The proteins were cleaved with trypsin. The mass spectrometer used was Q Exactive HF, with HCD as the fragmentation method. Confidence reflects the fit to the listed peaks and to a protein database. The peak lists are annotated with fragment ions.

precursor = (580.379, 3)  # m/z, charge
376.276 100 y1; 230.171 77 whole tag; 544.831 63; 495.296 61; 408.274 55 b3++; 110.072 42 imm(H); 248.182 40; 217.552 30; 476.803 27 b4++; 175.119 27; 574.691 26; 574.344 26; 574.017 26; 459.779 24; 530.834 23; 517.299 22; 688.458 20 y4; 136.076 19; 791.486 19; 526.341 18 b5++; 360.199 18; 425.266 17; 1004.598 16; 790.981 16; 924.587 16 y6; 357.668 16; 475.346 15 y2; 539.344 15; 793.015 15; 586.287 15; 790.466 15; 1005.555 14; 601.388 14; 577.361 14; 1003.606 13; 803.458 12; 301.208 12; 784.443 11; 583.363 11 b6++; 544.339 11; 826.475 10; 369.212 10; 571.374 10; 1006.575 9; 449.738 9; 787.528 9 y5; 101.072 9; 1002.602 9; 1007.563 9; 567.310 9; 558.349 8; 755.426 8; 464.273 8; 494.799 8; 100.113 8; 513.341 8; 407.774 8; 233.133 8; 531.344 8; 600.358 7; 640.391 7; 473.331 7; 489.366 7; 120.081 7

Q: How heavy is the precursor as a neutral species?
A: First m/z − 1.00728, then × 3: 1738.115 Da.

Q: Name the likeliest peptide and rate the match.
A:
* (+229.16)-K(+229.16)LDHVNVVK(+229.16), 99%

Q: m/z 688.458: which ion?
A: That peak, m/z 688.458, is y4: the last 4 residues (NVVK), charge 1+.

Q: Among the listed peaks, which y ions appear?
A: y1, y2, y4, y5 and y6.

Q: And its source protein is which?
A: Calcium/calmodulin-dependent protein kinase kinase 1 (Camkk1, P97756), residues 205 to 213.